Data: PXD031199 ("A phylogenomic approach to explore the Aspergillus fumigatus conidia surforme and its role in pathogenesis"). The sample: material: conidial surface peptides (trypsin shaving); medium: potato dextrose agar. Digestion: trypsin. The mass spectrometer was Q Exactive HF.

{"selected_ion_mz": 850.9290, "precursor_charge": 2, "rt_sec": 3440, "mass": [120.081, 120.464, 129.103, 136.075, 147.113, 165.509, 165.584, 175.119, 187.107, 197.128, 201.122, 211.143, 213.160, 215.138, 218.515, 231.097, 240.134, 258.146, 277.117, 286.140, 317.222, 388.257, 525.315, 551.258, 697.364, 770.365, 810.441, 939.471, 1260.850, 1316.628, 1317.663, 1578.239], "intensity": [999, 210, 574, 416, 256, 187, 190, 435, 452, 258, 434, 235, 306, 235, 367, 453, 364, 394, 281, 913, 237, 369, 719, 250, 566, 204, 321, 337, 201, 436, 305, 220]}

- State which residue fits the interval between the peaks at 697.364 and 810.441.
  With a residue mass of 113.084, leucine or isoleucine (L/I) matches the gap of 113.077.

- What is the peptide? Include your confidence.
    GDLVTEFEIGDHAGIK 99%

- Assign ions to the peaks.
  * 120.081 = imm F
* 129.103 = y1-18
* 147.113 = y1
* 201.122 = internal VT
* 213.160 = internal LV
* 231.097 = internal TE
* 258.146 = a3
* 277.117 = internal EF
* 286.140 = b3
* 317.222 = y3
* 388.257 = y4
* 525.315 = y5
* 697.364 = y7
* 810.441 = y8
* 939.471 = y9
* 1316.628 = y12

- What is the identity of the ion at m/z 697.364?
  You are looking at y7 at m/z 697.364, which corresponds to the last 7 residues (GDHAGIK), charge 1+.

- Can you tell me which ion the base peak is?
  Ion imm F is the peak at m/z 120.081: the immonium ion of phenylalanine.